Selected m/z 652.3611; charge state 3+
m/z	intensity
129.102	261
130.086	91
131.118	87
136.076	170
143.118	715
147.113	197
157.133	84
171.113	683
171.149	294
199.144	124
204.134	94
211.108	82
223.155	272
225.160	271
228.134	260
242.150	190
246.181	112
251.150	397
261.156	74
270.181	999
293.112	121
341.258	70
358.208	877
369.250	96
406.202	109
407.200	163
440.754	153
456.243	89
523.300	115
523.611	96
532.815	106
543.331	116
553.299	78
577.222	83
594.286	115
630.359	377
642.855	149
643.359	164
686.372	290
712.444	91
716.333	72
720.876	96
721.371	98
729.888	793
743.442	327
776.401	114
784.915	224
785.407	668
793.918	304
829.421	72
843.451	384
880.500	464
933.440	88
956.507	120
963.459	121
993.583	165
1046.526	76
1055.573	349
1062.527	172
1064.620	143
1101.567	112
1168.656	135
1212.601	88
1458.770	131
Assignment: GLVVQSSGYALHLSGKPGGK
Certainty: 0.99
Mods: none
Elemental formula: C87H143N25O26
Bond coverage: 15 of 19
Peaks accounted for:
129.102: y1-18
130.086: y1-17
136.076: Imm-Y
143.118: a2
147.113: y1
171.113: b2
171.149: VV-28 internal
199.144: VV internal
204.134: y2
223.155: LH-28 internal
228.134: VQ internal
251.150: LH internal
261.156: y3
270.181: b3
358.208: y4
369.250: b4
440.754: y9(2+)
532.815: y11(2+)
630.359: y7
642.855: y13(2+)
643.359: y13(2+) iso1
686.372: y14(2+)
721.371: y15-17(2+)
729.888: y15(2+)
743.442: y8
784.915: y16-18(2+)
785.407: y16-17(2+)
793.918: y16(2+)
843.451: y17(2+)
880.500: y9
993.583: y10
1064.620: y11
1458.770: y15

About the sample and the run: Proteins were cut into peptides with trypsin. Setup: Orbitrap Exploris 480, HCD.